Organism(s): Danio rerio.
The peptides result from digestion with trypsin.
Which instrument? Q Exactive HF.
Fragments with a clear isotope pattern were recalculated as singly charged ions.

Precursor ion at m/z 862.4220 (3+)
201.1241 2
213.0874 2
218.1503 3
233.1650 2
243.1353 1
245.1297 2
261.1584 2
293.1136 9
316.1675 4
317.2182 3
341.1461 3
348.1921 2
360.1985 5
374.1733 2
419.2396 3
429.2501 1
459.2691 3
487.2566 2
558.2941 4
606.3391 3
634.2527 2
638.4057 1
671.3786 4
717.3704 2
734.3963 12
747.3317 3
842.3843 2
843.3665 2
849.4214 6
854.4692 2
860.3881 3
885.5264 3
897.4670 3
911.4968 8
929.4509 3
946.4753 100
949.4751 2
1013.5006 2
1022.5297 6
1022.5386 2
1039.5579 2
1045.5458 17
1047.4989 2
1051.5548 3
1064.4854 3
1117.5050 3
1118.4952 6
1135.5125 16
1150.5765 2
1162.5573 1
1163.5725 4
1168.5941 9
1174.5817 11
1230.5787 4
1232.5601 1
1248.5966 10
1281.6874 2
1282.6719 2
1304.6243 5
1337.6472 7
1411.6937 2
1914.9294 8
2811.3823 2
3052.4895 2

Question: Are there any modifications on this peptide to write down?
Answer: None to report.

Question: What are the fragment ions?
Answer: 360.20 is y(3) +GQR, 459.27 is y(4) +V, 606.34 is y(5) +F, 734.40 is y(6) +Q, 849.42 is y(7) +D, 946.48 is y(8) +P, 1045.55 is y(9) +V, 1174.58 is y(10) +E, 1337.65 is y(11) +Y, 1150.58 is y(20)^2+, 860.39 is b(8), 1064.49 is b(10) +GF, 1135.51 is b(11) +A, 1248.60 is b(12) +I, 717.37 is y(6)-17, 929.45 is y(8)-17, 842.38 is b(8)-18, 843.37 is b(8)-17, 1117.51 is b(11)-18, 1118.50 is b(11)-17, 1230.58 is b(12)-18, 213.09 is internal PD, 293.11 is internal YE, 341.15 is internal PDQ, 348.19 is internal AIY

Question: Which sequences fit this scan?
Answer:
#1 VGEDMNTIGFAIYEVPDQFVGQR (fairly high)

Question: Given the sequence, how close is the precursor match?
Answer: Calculated m/z: 862.4162; error: +6.7 ppm.

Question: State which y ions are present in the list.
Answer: y3, y4, y5, y6, y7, y8, y9, y10, y11 and y20.

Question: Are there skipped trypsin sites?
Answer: No, none.